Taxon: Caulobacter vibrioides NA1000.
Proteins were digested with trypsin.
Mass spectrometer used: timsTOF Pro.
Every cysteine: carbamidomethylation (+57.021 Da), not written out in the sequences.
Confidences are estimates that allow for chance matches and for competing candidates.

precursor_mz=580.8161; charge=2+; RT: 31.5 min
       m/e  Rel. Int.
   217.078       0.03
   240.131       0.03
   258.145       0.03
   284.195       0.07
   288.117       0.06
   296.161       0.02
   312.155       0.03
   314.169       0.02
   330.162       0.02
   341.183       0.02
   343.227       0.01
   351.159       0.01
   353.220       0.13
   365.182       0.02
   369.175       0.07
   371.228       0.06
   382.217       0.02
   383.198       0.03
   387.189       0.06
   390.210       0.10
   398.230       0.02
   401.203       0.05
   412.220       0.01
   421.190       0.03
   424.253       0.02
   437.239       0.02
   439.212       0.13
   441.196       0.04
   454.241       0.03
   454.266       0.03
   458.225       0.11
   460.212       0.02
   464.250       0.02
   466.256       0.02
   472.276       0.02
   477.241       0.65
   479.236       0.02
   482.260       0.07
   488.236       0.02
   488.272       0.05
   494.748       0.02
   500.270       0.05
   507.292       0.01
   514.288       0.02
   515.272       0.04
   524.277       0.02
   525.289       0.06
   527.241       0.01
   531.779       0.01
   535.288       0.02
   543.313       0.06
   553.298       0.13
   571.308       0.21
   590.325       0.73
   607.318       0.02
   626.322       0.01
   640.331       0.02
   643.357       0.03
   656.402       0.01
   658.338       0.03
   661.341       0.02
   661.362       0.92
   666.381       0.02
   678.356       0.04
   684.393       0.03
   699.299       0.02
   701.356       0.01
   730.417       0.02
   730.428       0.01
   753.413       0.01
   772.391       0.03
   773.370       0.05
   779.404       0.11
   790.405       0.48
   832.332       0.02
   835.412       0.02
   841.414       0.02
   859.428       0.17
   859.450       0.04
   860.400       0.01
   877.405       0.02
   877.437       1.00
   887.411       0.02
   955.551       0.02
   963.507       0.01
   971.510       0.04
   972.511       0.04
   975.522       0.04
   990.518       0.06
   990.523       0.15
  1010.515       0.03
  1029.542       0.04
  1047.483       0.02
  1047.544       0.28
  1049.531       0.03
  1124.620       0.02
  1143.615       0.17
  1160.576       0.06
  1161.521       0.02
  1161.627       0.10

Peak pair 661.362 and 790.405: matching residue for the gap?
The gap equals 129.043 and corresponds to glutamate (E), which has a residue mass of 129.043.

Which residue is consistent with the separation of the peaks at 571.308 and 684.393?
The difference is 113.085, which corresponds to leucine or isoleucine (L/I), residue mass 113.084.

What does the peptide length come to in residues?
It has 11 residues.

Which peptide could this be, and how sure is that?
1. LGLSEALSSQR [99%]

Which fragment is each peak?
internal-GLS 258.145
b3 284.195
internal-SEA 288.117
internal-EAL-H2O 296.161
internal-EAL 314.169
b4-H2O 353.220
b4 371.228
y7-NH3 2+ 387.189
y3 390.210
internal-LSEA 401.203
y4-NH3 460.212
a5 472.276
y4 477.241
b5-H2O 482.260
b5 500.270
y10-H2O 2+ 515.272
y10 2+ 524.277
a6 543.313
b6-H2O 553.298
b6 571.308
y5 590.325
y6-H2O 643.357
a7 656.402
y6 661.362
b7-H2O 666.381
b7 684.393
b8-H2O 753.413
y7-H2O 772.391
y7-NH3 773.370
y7 790.405
y8-H2O 859.428
y8 877.437
y9-H2O 972.511
y9 990.523
y10-H2O 1029.542
y10 1047.544

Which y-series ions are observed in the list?
y3, y4, y5, y6, y7, y8, y9 and y10.

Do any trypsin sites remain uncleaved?
Missed cleavages: none.